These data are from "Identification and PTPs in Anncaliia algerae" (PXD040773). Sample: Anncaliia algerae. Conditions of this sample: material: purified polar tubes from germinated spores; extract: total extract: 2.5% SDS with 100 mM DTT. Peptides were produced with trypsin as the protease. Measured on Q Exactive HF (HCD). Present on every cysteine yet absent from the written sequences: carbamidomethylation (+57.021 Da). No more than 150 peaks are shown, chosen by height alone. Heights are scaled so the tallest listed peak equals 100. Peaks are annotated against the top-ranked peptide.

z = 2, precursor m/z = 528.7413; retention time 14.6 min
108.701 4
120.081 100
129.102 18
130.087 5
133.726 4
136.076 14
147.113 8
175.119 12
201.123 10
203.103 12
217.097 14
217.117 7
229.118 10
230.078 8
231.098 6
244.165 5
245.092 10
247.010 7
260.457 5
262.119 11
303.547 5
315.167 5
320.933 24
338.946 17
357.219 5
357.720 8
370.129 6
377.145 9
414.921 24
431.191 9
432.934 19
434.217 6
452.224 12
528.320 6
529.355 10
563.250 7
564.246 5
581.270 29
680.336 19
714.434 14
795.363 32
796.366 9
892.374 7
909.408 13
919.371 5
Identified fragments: y1 +R = 175.119 | y3 +NY = 452.224 | y4 +E = 581.270 | y5 +V = 680.336 | y6 +D = 795.363 | y7 +N = 909.408 | b2 +FN = 262.119 | b3 +D = 377.145 | y3-H2O = 434.217 | y4-NH3 = 564.246 | y7-NH3 = 892.374 | b2-NH3 = 245.092 | int. VE-CO = 201.123 | int. VE = 229.118 | int. ND = 230.078 | imm F = 120.081 | imm Y = 136.076 | y6 isotope = 796.366
Top hit: FNDVENYR (prob. 99%)
Theoretical neutral mass: 1055.4672 Da
Precursor error: +0.8 ppm
Explained intensity: 55%
Bonds covered: 6 of 7
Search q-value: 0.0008
From protein: 40S ribosomal protein S15a (H312_02656, A0A059EYW7)
Protein positions: 80-87
Taxon: Anncaliia algerae
Order taken from the database: N6-Y7